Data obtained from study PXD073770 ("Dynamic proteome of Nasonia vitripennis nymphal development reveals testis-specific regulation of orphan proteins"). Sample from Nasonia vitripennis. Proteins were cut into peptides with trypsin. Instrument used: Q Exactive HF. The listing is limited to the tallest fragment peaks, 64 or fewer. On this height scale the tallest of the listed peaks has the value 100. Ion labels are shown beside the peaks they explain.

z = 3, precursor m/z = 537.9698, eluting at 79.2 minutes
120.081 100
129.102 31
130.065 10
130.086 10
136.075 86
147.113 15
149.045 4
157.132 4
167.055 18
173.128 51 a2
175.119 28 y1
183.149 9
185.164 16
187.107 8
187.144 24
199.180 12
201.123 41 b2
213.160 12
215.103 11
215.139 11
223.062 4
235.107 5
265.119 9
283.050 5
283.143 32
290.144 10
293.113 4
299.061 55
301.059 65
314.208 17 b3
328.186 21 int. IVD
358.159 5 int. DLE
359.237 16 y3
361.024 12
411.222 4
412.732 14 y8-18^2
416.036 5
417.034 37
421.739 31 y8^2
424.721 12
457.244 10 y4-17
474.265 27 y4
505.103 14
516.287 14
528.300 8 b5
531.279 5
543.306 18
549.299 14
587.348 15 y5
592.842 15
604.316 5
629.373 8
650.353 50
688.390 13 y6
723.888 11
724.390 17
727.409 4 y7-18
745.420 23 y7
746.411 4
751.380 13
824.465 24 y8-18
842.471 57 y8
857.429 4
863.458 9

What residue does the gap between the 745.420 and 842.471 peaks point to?
The separation is 97.051, consistent with proline (P) at residue mass 97.053.

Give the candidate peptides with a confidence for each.
1. TVIVDLEPGTIDAIR, 0.99

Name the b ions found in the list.
b2, b3 and b5.

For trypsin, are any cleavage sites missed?
Missed cleavages: none.